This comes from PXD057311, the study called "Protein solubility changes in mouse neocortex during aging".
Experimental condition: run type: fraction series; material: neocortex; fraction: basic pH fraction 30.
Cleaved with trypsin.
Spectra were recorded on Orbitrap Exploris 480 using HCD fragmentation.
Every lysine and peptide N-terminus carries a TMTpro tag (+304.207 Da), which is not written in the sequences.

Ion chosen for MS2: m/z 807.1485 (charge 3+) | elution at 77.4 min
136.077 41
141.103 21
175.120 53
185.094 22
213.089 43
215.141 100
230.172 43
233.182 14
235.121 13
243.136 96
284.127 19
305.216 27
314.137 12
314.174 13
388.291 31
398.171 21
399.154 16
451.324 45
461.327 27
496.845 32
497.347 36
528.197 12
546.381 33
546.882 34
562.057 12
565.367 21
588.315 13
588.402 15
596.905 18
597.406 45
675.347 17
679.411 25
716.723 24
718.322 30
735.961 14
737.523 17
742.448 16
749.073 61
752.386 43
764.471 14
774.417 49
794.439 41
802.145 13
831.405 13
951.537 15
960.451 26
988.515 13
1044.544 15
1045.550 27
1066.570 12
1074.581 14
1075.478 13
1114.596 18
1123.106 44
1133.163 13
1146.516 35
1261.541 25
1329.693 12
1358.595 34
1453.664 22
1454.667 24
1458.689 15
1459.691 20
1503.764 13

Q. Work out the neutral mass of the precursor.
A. With 1.00728 as the proton mass, (m/z − 1.00728) × 3 = 2418.424 Da.

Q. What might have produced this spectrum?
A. KLAAVTYNGVDNNK 99%

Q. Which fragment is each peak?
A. y1 451.324, y2 565.367, y3 679.411, y4 794.439, b1 737.523, b3++ 461.327, b4++ 496.845, b5++ 546.381, b6++ 596.905, imm Y 136.077, tag ion 305.216, b4++ isotope 497.347, b5++ isotope 546.882

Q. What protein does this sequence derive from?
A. Septin-7 (Septin7, O55131), residues 312 to 325.

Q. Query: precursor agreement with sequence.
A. The m/z calculates to 807.1424, so the error is +7.6 ppm.